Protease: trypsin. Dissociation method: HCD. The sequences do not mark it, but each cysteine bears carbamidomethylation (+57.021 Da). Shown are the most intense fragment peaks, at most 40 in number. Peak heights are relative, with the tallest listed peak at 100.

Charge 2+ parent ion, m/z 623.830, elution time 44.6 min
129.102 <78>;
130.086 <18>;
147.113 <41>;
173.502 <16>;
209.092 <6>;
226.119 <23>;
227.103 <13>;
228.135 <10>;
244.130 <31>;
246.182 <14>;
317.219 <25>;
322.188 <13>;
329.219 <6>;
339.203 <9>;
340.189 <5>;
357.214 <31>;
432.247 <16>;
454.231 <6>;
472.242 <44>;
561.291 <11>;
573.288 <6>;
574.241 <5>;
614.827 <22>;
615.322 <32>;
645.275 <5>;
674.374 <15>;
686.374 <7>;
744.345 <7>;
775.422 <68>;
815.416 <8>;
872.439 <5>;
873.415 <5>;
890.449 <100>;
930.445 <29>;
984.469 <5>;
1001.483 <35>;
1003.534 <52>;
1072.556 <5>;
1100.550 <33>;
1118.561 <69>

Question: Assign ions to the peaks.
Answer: {"y1-H2O+": 129.102, "y1-NH3+": 130.086, "y1+": 147.113, "b2-H2O+": 226.119, "b2-NH3+": 227.103, "b2+": 244.130, "y2+": 246.182, "y3+": 317.219, "a3+": 329.219, "b3-H2O+": 339.203, "b3-NH3+": 340.189, "b3+": 357.214, "y4+": 432.247, "b4-H2O+": 454.231, "b4+": 472.242, "y5+": 561.291, "b5+": 573.288, "precursor-H2O++": 614.827, "precursor-NH3++": 615.322, "y6+": 674.374, "b6+": 686.374, "y7+": 775.422, "b7+": 815.416, "y8-H2O+": 872.439, "y8-NH3+": 873.415, "y8+": 890.449, "b8+": 930.445, "b9+": 1001.483, "y9+": 1003.534, "a10+": 1072.556, "b10+": 1100.550, "y10+": 1118.561}

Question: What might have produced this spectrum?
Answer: KDIN(deam)TIEDAVK
Certainty: 0.99
Runners-up: none in contention